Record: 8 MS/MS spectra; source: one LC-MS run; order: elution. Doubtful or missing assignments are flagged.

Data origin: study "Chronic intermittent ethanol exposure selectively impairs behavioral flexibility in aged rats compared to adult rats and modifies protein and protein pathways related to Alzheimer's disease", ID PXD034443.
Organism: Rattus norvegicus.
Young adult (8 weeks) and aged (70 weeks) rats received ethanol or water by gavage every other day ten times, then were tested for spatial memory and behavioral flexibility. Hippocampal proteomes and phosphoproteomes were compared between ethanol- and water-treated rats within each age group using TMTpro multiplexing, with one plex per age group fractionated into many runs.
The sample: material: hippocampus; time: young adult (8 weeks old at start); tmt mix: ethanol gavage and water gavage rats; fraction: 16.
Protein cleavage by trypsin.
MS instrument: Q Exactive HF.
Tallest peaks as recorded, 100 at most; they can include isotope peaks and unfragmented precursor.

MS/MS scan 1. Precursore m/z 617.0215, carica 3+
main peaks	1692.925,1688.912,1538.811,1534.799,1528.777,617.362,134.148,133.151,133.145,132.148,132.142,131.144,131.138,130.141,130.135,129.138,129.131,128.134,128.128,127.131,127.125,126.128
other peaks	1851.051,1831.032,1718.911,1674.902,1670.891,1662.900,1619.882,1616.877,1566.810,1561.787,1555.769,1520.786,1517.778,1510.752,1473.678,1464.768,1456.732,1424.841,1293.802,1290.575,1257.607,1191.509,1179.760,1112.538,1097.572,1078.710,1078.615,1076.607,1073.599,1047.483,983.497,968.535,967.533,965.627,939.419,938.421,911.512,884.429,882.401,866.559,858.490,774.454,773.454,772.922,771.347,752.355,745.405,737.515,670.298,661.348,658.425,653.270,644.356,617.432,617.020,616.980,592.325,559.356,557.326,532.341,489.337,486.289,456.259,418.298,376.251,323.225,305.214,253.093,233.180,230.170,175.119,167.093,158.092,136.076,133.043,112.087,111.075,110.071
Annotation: y1 +R (175.119) | y5 (670.298) | y6 +T (771.347) | y7 +L (884.429) | y8 +V (983.497) | y9 +E (1112.538) | b1 +(tmtpro)-K(tmtpro) (737.515) | b2 +E (866.559) | b3 +V (965.627) | b4 +L (1078.710) | b5 +T (1179.760) | b6 +N (1293.802) | b7 +M (1424.841) | y1-NH3 (158.092) | y5-NH3 (653.270) | prec+++ (617.020) | Imm-R-NH3 (112.087) | Imm-Y (136.076) | whole tag (305.214) | tag reporter (126.128) | tag reporter (127.125) | tag reporter (127.131) | tag reporter (128.128) | tag reporter (128.134) | tag reporter (129.131) | tag reporter (129.138) | tag reporter (130.135) | tag reporter (130.141) | tag reporter (131.138) | tag reporter (131.144) | tag reporter (132.142) | tag reporter (132.148) | tag reporter (133.145) | tag reporter (133.151) | tag reporter (134.148)
Top candidate: (tmtpro)-K(tmtpro)EVLTNMYSR (confidence 0.90)
Mass error: +0.1 ppm; Intensity explained: 57%; Backbone bonds with an ion: 8 of 9; Taxon: Rattus norvegicus; Precursor neutral mass: 1848.043 Da; Order not fixed by the main ion series: Y8-S9

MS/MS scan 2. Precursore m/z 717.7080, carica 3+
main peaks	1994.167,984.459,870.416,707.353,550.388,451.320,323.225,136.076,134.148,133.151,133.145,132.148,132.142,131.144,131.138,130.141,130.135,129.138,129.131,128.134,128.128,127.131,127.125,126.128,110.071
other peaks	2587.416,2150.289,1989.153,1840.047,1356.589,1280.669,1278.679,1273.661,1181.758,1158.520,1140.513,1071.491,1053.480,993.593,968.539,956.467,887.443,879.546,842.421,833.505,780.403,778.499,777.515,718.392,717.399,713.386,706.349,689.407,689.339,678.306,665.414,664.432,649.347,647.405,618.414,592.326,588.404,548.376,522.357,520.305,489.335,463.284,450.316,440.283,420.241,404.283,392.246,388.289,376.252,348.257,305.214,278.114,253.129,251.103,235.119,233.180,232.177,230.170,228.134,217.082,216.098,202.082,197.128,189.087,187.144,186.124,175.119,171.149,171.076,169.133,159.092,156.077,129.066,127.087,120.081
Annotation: y1 +K(tmtpro) (451.320) | y2 +V (550.388) | y3 +N (664.432) | y4 +L (777.515) | y6 +N(deam)T (993.593) | y11++ (780.403) | b1 +(tmtpro)-S (392.246) | b2 +A (463.284) | b3 +E (592.326) | b4 +D (707.353) | b5 +Y (870.416) | b6 +N (984.459) | b7 +S (1071.491) | b8 +S (1158.520) | y3-NH3 (647.405) | b4-H2O (689.339) | b7-H2O (1053.480) | b8-H2O (1140.513) | b10-H2O (1356.589) | a5 (842.421) | a6 (956.467) | int. N(deam)T-CO (189.087) | int. NS (202.082) | int. N(deam)T (217.082) | int. LN (228.134) | int. YN (278.114) | Imm-Y (136.076) | whole tag (305.214) | tag reporter (126.128) | tag reporter (127.125) | tag reporter (127.131) | tag reporter (128.128) | tag reporter (128.134) | tag reporter (129.131) | tag reporter (129.138) | tag reporter (130.135) | tag reporter (130.141) | tag reporter (131.138) | tag reporter (131.144) | tag reporter (132.142) | tag reporter (132.148) | tag reporter (133.145) | tag reporter (133.151) | tag reporter (134.148)
Top candidate: (tmtpro)-SAEDYNSSN(deam)TLNVK(tmtpro) (confidence 0.65); alternatively (tmtpro)-SAEDYNSSNTLN(deam)VK(tmtpro) (confidence 0.30)
Taxon: Rattus norvegicus; Precursor neutral mass: 2150.102 Da

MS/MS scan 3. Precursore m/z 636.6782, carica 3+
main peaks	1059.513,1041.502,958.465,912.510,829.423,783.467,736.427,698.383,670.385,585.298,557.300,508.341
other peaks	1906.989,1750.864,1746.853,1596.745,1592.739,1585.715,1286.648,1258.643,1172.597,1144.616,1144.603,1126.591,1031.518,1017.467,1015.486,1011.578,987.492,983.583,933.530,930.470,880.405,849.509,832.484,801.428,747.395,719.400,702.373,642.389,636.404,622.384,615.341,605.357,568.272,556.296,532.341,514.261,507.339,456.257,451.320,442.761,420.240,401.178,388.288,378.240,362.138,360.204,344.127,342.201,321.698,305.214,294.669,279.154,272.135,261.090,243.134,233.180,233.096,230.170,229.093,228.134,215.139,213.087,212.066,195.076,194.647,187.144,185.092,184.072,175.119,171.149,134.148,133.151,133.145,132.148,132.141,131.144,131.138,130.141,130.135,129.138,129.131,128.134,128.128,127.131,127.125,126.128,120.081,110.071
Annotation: y1 +K(tmtpro) (451.320) | y2 +G (508.341) | y3 +N (622.384) | y4 +N (736.427) | y5 +I (849.509) | b2 +RD (272.135) | b3 +E (401.178) | b4 +I (514.261) | b5 +A (585.298) | b6 +I (698.383) | b7 +M (829.423) | b8 +E (958.465) | b9 +T (1059.513) | b10 +I (1172.597) | b11 +N (1286.648) | y3-NH3 (605.357) | y4-NH3 (719.400) | y4-NH3++ (360.204) | y5-NH3 (832.484) | y6-NH3 (933.530) | b5-NH3 (568.272) | b9-H2O (1041.502) | a5 (557.300) | a6 (670.385) | a7 (801.428) | a8 (930.470) | a9 (1031.518) | a10 (1144.603) | a11 (1258.643) | int. TI-CO (187.144) | int. TI (215.139) | int. IN (228.134) | int. NN (229.093) | int. ME-CO (233.096) | int. EI (243.134) | int. ME (261.090) | int. MET-H2O (344.127) | int. MET (362.138) | whole tag (305.214) | tag reporter (126.128) | tag reporter (127.125) | tag reporter (127.131) | tag reporter (128.128) | tag reporter (128.134) | tag reporter (129.131) | tag reporter (129.138) | tag reporter (130.135) | tag reporter (130.141) | tag reporter (131.138) | tag reporter (131.144) | tag reporter (132.141) | tag reporter (132.148) | tag reporter (133.145) | tag reporter (133.151) | tag reporter (134.148)
Top candidate: RDEIAIMETINNGK(tmtpro) (confidence 0.99)
Mass error: +1.1 ppm; Intensity explained: 72%; Backbone bonds with an ion: 12 of 13; Taxon: Rattus norvegicus; Precursor neutral mass: 1907.013 Da; Order not fixed by the main ion series: R1-D2

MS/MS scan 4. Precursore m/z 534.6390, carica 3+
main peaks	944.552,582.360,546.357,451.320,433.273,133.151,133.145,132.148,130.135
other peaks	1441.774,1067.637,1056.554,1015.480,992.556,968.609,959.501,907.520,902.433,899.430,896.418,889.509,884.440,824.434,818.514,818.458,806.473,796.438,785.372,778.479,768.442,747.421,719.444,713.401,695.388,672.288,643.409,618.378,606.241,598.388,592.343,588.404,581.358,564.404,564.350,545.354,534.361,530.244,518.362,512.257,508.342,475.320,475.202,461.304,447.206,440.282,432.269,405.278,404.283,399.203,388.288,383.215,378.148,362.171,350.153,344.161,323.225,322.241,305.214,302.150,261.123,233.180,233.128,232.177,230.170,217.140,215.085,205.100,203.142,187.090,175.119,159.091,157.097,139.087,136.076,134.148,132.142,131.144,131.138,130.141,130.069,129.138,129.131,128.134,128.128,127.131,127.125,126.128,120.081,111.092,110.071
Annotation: y1 +K(tmtpro) (451.320) | y2 +M (582.360) | y3 +M (713.401) | y4 +T(-h2o) (796.438) | y5 +Y (959.501) | y6 +P (1056.554) | b1 +(tmtpro)-Q (433.273) | b2 +I (546.357) | b3 +P (643.409) | b4 +Y (806.473) | b5 +T(-h2o) (889.509) | y2-H2O (564.350) | y3-H2O (695.388) | a1 (405.278) | a2 (518.362) | a4 (778.479) | int. T(-h2o)M-CO (187.090) | int. T(-h2o)M (215.085) | int. PY-CO (233.128) | int. PY (261.123) | int. PYT(-h2o) (344.161) | int. YT(-h2o)M (378.148) | int. PYT(-h2o)M (475.202) | int. PYT(-h2o)MM (606.241) | Imm-Y (136.076) | whole tag (305.214) | tag reporter (126.128) | tag reporter (127.125) | tag reporter (127.131) | tag reporter (128.128) | tag reporter (128.134) | tag reporter (129.131) | tag reporter (129.138) | tag reporter (130.135) | tag reporter (130.141) | tag reporter (131.138) | tag reporter (131.144) | tag reporter (132.142) | tag reporter (132.148) | tag reporter (133.145) | tag reporter (133.151) | tag reporter (134.148)
Top candidate: (tmtpro)-QIPYT(-h2o)MMK(tmtpro) (confidence 0.85)
Mass error: -0.9 ppm; Intensity explained: 75%; Backbone bonds with an ion: 7 of 7; Taxon: Rattus norvegicus; Precursor neutral mass: 1600.895 Da; Order not fixed by the main ion series: none

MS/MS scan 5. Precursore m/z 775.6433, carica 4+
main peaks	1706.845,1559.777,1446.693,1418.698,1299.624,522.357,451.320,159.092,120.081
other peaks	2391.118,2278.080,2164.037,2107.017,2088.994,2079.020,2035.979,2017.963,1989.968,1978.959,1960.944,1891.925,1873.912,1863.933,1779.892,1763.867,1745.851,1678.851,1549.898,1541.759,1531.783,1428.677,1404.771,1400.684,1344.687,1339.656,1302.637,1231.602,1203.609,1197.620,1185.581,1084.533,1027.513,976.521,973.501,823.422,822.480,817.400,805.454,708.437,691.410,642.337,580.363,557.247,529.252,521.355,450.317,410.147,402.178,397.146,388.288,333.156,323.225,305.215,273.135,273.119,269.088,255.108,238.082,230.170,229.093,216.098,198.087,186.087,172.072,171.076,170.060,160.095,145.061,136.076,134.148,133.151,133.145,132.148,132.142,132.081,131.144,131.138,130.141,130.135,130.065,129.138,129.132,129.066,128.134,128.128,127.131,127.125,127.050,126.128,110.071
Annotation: y1 +K(tmtpro) (451.320) | y2 +A (522.357) | y3 +W (708.437) | y4 +N (822.480) | b2 +SG (145.061) | b3 +A (216.098) | b6 +FGH (557.247) | b8 +LF (817.400) | b9 +R (973.501) | b11 +PD (1185.581) | b12 +N (1299.624) | b13 +F (1446.693) | b14 +I (1559.777) | b15 +F (1706.845) | b16 +G (1763.867) | b17 +Q (1891.925) | b18 +S (1978.959) | b19 +G (2035.979) | b20 +A (2107.017) | b21 +G (2164.037) | b22 +N (2278.080) | y3-NH3 (691.410) | y4-NH3 (805.454) | y6-NH3 (976.521) | b3-H2O (198.087) | b5-H2O (402.178) | b13-H2O (1428.677) | b14-H2O (1541.759) | b16-H2O (1745.851) | b17-H2O (1873.912) | b18-H2O (1960.944) | b19-H2O (2017.963) | b20-H2O (2088.994) | a6 (529.252) | a13 (1418.698) | a14 (1531.783) | a15 (1678.851) | a17 (1863.933) | a20 (2079.020) | int. GA (129.066) | int. GN (172.072) | int. GQ (186.087) | int. NN (229.093) | int. GQS-H2O (255.108) | int. GQS (273.119) | int. FGQ (333.156) | Imm-H (110.071) | Imm-F (120.081) | Imm-W (159.092) | whole tag (305.215) | tag reporter (126.128) | tag reporter (127.125) | tag reporter (127.131) | tag reporter (128.128) | tag reporter (128.134) | tag reporter (129.132) | tag reporter (129.138) | tag reporter (130.135) | tag reporter (130.141) | tag reporter (131.138) | tag reporter (131.144) | tag reporter (132.142) | tag reporter (132.148) | tag reporter (133.145) | tag reporter (133.151) | tag reporter (134.148) | Imm-W isotope (160.095)
Top candidate: SGAFGHLFRPDNFIFGQSGAGNNWAK(tmtpro) (confidence 0.98)
Mass error: +0.2 ppm; Intensity explained: 86%; Backbone bonds with an ion: 20 of 25; Taxon: Rattus norvegicus; Precursor neutral mass: 3098.544 Da; Order not fixed by the main ion series: S1-G2, F4-H6, L7-F8, P10-D11

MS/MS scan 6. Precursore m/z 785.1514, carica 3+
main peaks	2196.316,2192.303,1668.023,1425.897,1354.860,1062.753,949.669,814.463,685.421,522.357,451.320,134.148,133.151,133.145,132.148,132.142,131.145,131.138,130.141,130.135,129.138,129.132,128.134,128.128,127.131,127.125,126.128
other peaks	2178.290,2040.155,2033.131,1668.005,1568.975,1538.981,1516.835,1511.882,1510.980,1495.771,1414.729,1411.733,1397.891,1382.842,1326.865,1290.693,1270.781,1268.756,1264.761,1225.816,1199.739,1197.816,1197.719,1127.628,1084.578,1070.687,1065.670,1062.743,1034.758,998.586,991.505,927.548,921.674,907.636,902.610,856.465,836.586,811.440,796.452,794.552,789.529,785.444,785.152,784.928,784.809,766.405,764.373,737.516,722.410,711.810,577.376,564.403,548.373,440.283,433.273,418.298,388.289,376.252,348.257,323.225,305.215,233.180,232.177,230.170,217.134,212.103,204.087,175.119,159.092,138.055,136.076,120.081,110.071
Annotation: y1 +K(tmtpro) (451.320) | y2 +A (522.357) | y3 +Y (685.421) | y4 +E (814.463) | y5 +L (927.548) | y6 +A (998.586) | y7 +E (1127.628) | y8 +Y (1290.693) | b1 +(tmtpro)-K(tmtpro) (737.516) | b2 +V (836.586) | b3 +L (949.669) | b4 +L (1062.753) | b5 +Y (1225.816) | b6 +E (1354.860) | b7 +A (1425.897) | b8 +L (1538.981) | b9 +E (1668.023) | y4-H2O (796.452) | a3 (921.674) | a4 (1034.758) | a5 (1197.816) | a6 (1326.865) | a8 (1510.980) | Imm-Y (136.076) | whole tag (305.215) | tag reporter (126.128) | tag reporter (127.125) | tag reporter (127.131) | tag reporter (128.128) | tag reporter (128.134) | tag reporter (129.132) | tag reporter (129.138) | tag reporter (130.135) | tag reporter (130.141) | tag reporter (131.138) | tag reporter (131.145) | tag reporter (132.142) | tag reporter (132.148) | tag reporter (133.145) | tag reporter (133.151) | tag reporter (134.148)
Top candidate: (tmtpro)-K(tmtpro)VLLYEALEYAK(tmtpro) picked at isotope +1 (confidence 0.99)
Intensity explained: 80%; Backbone bonds with an ion: 11 of 11; Taxon: Rattus norvegicus; Precursor neutral mass: 2352.432 Da (M+1 peak); Order not fixed by the main ion series: none

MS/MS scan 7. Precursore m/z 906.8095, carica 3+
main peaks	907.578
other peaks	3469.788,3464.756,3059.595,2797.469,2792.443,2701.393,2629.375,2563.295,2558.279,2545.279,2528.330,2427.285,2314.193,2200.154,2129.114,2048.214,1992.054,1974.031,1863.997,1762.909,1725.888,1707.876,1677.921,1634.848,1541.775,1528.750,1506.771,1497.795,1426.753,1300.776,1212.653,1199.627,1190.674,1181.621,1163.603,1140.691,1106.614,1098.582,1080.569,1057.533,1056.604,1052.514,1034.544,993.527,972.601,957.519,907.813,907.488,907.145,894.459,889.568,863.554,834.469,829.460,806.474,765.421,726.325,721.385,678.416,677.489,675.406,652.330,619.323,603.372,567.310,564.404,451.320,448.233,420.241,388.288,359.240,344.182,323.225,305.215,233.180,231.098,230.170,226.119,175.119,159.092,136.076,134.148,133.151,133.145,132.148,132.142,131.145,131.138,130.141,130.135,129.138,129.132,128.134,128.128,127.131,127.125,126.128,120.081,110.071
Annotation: y1 +K(tmtpro) (451.320) | y8 (1212.653) | y13 (1725.888) | b3 +(tmtpro)-SME (652.330) | b4 +I (765.421) | b5 +E (894.459) | b6 +V (993.527) | b7 +L (1106.614) | b11 (1506.771) | y13-H2O (1707.876) | whole tag (305.215) | tag reporter (126.128) | tag reporter (127.125) | tag reporter (127.131) | tag reporter (128.128) | tag reporter (128.134) | tag reporter (129.132) | tag reporter (129.138) | tag reporter (130.135) | tag reporter (130.141) | tag reporter (131.138) | tag reporter (131.145) | tag reporter (132.142) | tag reporter (132.148) | tag reporter (133.145) | tag reporter (133.151) | tag reporter (134.148)
Top candidate: (tmtpro)-SMEIEVLVDADPVVDNSQK(tmtpro) plus a sodium ion in place of a proton (+21.982 Da), site not determined (confidence 0.90)
Taxon: Rattus norvegicus; Precursor neutral mass: 2717.407 Da

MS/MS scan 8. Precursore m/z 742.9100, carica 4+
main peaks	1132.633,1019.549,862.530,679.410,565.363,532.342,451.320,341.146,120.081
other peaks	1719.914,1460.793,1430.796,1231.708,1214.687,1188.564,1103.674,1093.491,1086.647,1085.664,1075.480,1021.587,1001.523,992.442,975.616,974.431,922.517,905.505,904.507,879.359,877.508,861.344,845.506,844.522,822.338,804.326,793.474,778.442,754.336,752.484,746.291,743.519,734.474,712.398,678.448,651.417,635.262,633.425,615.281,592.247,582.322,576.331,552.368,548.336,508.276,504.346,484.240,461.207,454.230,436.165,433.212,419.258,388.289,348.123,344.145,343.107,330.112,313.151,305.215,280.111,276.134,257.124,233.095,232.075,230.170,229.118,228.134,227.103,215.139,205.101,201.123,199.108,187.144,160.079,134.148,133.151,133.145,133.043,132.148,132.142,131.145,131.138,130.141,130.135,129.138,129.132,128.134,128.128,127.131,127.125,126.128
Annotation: no ion series assigned
Top candidate: no reliable match
Precursor neutral mass: 2967.611 Da